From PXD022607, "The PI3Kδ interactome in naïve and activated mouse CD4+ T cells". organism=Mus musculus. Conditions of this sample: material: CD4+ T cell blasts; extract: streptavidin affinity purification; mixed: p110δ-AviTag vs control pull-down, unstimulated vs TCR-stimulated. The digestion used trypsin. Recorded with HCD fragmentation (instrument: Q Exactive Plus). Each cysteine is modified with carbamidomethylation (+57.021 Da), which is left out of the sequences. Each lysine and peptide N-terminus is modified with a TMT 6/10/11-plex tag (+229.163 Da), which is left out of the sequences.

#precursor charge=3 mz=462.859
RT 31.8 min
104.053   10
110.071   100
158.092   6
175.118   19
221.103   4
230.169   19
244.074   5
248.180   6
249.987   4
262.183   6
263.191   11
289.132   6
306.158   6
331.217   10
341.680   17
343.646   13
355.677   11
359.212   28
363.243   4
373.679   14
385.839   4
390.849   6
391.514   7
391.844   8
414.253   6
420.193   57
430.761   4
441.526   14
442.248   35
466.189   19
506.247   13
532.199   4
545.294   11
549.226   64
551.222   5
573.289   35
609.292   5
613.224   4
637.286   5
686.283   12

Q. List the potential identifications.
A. EM[Oxidation]MHM[Oxidation]CMR
Est. probability: 98%

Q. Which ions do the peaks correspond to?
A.
immonium H: 110.071
y(4)-CH4SO: 549.226
b(2)-CH4SO: 442.248
b(3)-CH4SO: 573.289
b(1): 359.212
y(3): 466.189
y(1): 175.118
intact tag: 230.169
parent-CH4SO^3+: 441.526
b(2): 506.247
y(5)-CH4SO: 686.283
immonium M: 104.053
a(1): 331.217
y(2): 306.158
y(2)-NH3: 289.132
y(1)-NH3: 158.092
b(3): 637.286
a(3): 609.292
y(4): 613.224
b(6)-H2O^2+: 532.199

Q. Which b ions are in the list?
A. b1, b2 and b3.

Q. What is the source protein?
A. Phosphatidylinositol 4,5-bisphosphate 3-kinase catalytic subunit delta isoform (Pik3cd, O35904), residues 712 to 719 (not unique: other genes encoding it, 1).

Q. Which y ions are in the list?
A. y1, y2, y3 and y4.

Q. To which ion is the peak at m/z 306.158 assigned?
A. m/z 306.158 is identified as y(2), representing the last 2 residues (MR), charge 1+.